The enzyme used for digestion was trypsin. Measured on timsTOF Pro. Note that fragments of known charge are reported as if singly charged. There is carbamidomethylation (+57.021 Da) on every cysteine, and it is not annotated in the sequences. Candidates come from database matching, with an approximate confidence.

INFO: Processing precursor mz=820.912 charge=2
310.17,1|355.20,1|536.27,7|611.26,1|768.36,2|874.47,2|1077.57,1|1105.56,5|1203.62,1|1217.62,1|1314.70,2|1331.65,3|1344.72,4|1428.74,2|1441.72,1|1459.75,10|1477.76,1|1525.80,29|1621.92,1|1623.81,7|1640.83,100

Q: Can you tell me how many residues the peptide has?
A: 14 amino acid residues.

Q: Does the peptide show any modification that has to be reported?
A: Negative.

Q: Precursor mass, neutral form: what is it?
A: 1639.809 Da; that is (m/z − 1.00728) times 2.

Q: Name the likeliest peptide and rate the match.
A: DPNHFRPAGLPEKY [secure]

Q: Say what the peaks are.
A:
- y2, 310.17
- y4, 536.27
- y8, 874.47
- y11, 1314.70
- y12, 1428.74
- y13, 1525.80
- b5, 611.26
- b10, 1105.56
- b12, 1331.65
- b13, 1459.75
- parent, 1640.83
- int(PEK), 355.20